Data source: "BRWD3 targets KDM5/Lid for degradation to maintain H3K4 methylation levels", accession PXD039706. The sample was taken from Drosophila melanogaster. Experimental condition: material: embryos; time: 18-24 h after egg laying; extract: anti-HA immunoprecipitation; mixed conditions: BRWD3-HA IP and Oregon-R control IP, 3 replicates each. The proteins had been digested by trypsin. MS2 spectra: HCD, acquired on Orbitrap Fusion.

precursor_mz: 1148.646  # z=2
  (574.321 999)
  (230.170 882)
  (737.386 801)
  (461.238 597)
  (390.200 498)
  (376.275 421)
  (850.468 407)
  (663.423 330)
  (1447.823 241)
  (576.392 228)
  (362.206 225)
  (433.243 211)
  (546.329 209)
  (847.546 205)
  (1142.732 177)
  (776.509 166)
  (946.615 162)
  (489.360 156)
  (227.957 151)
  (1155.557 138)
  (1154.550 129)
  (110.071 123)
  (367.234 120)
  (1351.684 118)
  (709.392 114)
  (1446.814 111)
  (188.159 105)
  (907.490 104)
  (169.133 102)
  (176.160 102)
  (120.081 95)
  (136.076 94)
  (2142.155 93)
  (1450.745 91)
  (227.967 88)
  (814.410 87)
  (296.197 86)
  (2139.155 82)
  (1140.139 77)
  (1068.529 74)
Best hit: [+229.1629]-C[+57.0215]AIYIGC[+57.0215]SPVVAISSLK[+229.1629]
Match probability: 99%
Modified residues: a TMT 6/10/11-plex tag on the N-terminus, carbamidomethylation on C1, carbamidomethylation on C7 and a TMT 6/10/11-plex tag on K17
Theoretical neutral mass: 2295.2736 Da
Explained intensity: 83%
Cleavages seen: 14 of 16
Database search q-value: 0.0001
Protein: Protein hu-li tai shao (hts, Q02645)
Neutral mass: 2295.277 Da
Order not fixed by the main ion series: C7-S8, P9-V10
Assignments: 136.076 = immonium Y, 230.170 = cleaved tag, 296.197 = internal PVV, 362.206 = a1, 367.234 = internal PVVA, 376.275 = y1, 390.200 = b1, 433.243 = a2, 461.238 = b2, 489.360 = y2, 546.329 = a3, 574.321 = b3, 576.392 = y3, 663.423 = y4, 709.392 = a4, 737.386 = b4, 776.509 = y5, 847.546 = y6, 850.468 = b5, 907.490 = b6, 946.615 = y7, 1140.139 = precursor-NH3++, 1142.732 = y9, 1154.550 = b8, 1155.557 = b8 iso1, 1446.814 = y12